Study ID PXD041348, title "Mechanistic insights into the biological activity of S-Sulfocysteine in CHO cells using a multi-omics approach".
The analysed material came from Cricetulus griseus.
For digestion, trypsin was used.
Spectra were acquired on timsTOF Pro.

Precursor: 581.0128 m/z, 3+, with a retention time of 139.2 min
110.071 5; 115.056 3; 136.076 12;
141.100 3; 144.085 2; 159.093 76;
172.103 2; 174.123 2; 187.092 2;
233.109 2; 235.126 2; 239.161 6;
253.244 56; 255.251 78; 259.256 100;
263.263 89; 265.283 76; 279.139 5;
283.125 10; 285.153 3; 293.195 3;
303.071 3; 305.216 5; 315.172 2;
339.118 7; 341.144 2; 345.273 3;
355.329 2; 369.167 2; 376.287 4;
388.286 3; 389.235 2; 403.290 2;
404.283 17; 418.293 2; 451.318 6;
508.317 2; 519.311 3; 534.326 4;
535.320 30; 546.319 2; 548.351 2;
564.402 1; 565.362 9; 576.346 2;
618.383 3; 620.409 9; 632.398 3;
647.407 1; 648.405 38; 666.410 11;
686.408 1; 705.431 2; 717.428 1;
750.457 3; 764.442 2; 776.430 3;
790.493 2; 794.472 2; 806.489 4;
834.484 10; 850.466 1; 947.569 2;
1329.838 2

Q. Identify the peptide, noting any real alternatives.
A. {"(tmtpro)-VMLWLQTNK(tmtpro)": "99%"}

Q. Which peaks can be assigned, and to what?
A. 159.09 -> W immonium, 648.41 -> b3, 535.32 -> b2, 404.28 -> b1, 666.41 -> y3, 834.48 -> b4, 565.36 -> y2, 620.41 -> a3, 451.32 -> y1, 305.22 -> intact tag, 806.49 -> a4, 376.29 -> a1, 794.47 -> y4, 947.57 -> b5

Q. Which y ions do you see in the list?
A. y1, y2, y3 and y4.